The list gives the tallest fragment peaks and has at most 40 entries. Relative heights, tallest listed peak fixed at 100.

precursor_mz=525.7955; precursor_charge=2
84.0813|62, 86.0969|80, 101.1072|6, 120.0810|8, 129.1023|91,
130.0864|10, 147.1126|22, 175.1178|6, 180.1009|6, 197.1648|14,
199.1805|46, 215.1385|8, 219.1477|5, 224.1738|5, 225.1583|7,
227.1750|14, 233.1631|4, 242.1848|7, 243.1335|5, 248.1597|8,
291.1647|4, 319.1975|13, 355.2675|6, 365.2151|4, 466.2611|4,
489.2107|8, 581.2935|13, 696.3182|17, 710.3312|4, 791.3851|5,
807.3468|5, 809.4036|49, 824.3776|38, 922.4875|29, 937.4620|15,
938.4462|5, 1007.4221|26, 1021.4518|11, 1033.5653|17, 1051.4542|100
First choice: KLIDFDATK (99%)
Mods: none
Chemical formula: C48H79N11O15
Error: +0.7 ppm
Matched intensity: 56%
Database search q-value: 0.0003
Marked peaks: 147.11 y1+, 248.16 y2+, 319.20 y3+, 581.29 y5+, 696.32 y6+, 809.40 y7+, 922.49 y8+, 242.18 b2+, 355.27 b3+, 129.10 y1-H2O+, 130.09 y1-NH3+, 791.39 y7-H2O+, 224.17 b2-H2O+, 225.16 b2-NH3+, 101.11 a1+, 84.08 K-NH3 immonium, 86.10 L/I immonium, 120.08 F immonium

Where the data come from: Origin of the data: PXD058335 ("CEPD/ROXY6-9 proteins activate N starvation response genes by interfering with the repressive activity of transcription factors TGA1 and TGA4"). Sample: Arabidopsis thaliana. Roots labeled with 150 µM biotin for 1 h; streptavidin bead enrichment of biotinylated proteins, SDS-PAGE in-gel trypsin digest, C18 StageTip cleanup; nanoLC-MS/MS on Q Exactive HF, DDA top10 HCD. Conditions of this sample: strain: Col-0; material: root; treatment: biotin 150 µM, 1 h; extract: streptavidin pull-down of biotinylated proteins. Proteins were cut into peptides with trypsin. Measured on Q Exactive HF. Charge deconvolution was applied to those fragments whose charge was readable.